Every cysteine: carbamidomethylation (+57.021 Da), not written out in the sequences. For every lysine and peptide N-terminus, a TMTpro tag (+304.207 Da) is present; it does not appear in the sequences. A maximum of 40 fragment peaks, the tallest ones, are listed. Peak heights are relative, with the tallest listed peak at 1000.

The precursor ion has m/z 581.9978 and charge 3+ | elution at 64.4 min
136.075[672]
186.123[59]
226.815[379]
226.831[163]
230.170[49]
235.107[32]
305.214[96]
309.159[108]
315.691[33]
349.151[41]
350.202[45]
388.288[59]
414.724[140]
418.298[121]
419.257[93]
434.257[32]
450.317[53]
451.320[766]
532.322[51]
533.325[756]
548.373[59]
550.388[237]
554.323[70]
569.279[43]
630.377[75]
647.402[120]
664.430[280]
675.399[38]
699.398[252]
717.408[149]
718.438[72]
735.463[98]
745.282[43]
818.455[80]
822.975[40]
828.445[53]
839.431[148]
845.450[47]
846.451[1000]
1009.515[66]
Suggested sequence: LDPSEYANVK
Confidence: 0.99
Molecular formula: C66[13C]14H128N14[15N]4O24
Mass error: +0.9 ppm
Explained intensity: 74%
Neutral mass: 1742.972 Da
Fragment assignments:
ion	m/z
imm Y	136.08
internal-YA	235.11
whole tag	305.21
internal-YAN	349.15
b1	418.30
y1	451.32
b2	533.33
y2	550.39
b3	630.38
y3-NH3	647.40
y3	664.43
b4-H2O	699.40
b4	717.41
y4-NH3	718.44
y4	735.46
a5	818.46
b5-H2O	828.45
b5	846.45
b6	1009.52

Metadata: The protease here was trypsin. Note that the instrument was Orbitrap Fusion Lumos.